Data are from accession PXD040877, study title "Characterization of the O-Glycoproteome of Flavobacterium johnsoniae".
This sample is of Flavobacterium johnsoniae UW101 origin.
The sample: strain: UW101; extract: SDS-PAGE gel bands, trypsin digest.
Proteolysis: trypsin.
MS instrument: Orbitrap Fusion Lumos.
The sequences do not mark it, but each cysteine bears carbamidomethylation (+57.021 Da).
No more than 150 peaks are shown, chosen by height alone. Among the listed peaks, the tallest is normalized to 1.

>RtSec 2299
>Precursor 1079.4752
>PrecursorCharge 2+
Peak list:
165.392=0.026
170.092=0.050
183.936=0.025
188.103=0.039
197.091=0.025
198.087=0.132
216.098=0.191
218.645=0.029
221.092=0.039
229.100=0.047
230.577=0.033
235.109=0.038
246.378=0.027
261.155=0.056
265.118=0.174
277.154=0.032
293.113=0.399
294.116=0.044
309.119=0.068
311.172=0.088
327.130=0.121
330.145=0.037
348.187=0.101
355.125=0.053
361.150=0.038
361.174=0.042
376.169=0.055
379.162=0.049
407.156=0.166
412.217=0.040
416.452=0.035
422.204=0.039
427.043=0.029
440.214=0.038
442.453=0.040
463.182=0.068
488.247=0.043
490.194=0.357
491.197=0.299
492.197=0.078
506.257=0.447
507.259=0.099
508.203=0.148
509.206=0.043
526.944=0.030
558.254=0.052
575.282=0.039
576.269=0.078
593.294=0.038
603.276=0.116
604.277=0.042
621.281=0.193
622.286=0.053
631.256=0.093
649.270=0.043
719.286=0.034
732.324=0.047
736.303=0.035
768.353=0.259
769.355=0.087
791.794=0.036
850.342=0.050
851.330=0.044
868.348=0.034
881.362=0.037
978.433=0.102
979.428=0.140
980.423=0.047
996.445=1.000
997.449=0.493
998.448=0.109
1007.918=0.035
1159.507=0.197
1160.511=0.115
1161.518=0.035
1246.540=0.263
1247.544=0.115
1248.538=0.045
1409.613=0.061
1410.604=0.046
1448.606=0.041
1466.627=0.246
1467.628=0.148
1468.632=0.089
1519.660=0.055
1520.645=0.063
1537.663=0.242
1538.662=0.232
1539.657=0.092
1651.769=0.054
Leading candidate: YENTIAGYSYPMFN[Deamidated]GTSNK
Reliability: firm, 99%
Next best: none
Calculated monoisotopic mass: 2156.9361 Da
Matched intensity: 82%
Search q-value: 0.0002
Protein: Endonuclease I (Fjoh_4721, A5FAP8)
Protein positions: 197-215
Protein's organism: Flavobacterium johnsoniae
Measured neutral mass: 2156.936 Da
Interpreted peaks:
- int NT-CO, 188.103
- int NT-H2O, 198.087
- int NT, 216.098
- int GY, 221.092
- int PM, 229.100
- y2+, 261.155
- a2+, 265.118
- b2+, 293.113
- b2+ isotope, 294.116
- y3+, 348.187
- int PMF, 376.169
- a3+, 379.162
- b3+, 407.156
- y5-H2O+, 488.247
- b4-H2O+, 490.194
- int PMFN[Deamidated], 491.197
- int PMFN[Deamidated] isotope, 492.197
- y5+, 506.257
- y5+ isotope, 507.259
- b4+, 508.203
- b4+ isotope, 509.206
- a5+, 593.294
- b5-H2O+, 603.276
- b5-H2O+ isotope, 604.277
- b5+, 621.281
- b5+ isotope, 622.286
- b7-NH3+, 732.324
- y7+, 768.353
- y7+ isotope, 769.355
- y9-H2O+, 978.433
- y9-NH3+, 979.428
- y9-NH3+ isotope, 980.423
- y9+, 996.445
- y9+ isotope, 997.449
- y9+ 2nd isotope, 998.448
- y10+, 1159.507
- y10+ isotope, 1160.511
- y10+ 2nd isotope, 1161.518
- y11+, 1246.540
- y11+ isotope, 1247.544
- y11+ 2nd isotope, 1248.538
- y12+, 1409.613
- y12+ isotope, 1410.604
- y13-H2O+, 1448.606
- y13+, 1466.627
- y13+ isotope, 1467.628
- y13+ 2nd isotope, 1468.632
- b13-H2O+, 1519.660
- b13-NH3+, 1520.645
- b13+, 1537.663
- b13+ isotope, 1538.662
- b13+ 2nd isotope, 1539.657